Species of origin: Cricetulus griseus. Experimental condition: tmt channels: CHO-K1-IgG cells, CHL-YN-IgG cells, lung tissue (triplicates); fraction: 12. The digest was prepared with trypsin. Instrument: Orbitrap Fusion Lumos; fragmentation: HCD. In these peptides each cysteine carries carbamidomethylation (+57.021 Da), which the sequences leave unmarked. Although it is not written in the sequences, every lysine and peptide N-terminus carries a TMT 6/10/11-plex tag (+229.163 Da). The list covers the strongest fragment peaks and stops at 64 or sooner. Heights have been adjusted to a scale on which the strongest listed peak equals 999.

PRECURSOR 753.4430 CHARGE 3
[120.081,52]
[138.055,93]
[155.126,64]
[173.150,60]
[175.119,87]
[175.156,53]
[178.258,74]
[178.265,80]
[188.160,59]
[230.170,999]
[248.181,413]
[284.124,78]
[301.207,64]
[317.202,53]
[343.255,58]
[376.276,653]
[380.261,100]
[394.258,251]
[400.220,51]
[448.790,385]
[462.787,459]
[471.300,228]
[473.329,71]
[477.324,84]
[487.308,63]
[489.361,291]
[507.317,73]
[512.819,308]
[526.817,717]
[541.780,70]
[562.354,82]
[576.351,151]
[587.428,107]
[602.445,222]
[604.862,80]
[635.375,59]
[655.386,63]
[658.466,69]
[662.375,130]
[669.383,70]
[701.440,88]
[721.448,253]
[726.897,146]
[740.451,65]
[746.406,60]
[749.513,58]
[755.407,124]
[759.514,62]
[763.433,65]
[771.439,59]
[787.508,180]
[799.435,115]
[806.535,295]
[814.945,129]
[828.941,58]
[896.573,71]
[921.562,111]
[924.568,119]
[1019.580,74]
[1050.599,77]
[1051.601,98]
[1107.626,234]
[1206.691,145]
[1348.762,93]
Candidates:
1) KAEHQVGEDGFLLK (very high, 99%)
Modifications: only the fixed ones
Elemental formula: C94[13C]12H171N22[15N]3O28
Calculated monoisotopic mass: 2257.3039 Da
Precursor mass error: +1.4 ppm
Backbone bonds with an ion: 13 of 13
Neutral mass: 2257.307 Da
Ion assignments: 230.170 -> intact tag, 526.817 -> b5(2+), 376.276 -> y1, 462.787 -> b4(2+), 806.535 -> y5, 489.361 -> y2, 394.258 -> b3(2+), 1107.626 -> y8, 602.445 -> y3, 787.508 -> b3, 576.351 -> b6(2+), 726.897 -> b9(2+), 1206.691 -> y9, 755.407 -> b10(2+), 924.568 -> b4, 921.562 -> y6, 587.428 -> b1, 1051.601 -> y7 M+1, 604.862 -> b7(2+), 1050.599 -> y7, 896.573 -> a4, 669.383 -> b8(2+), 658.466 -> b2, 759.514 -> a3, 746.406 -> b10-18(2+), 749.513 -> y4, 828.941 -> b11(2+), 120.081 -> imm. F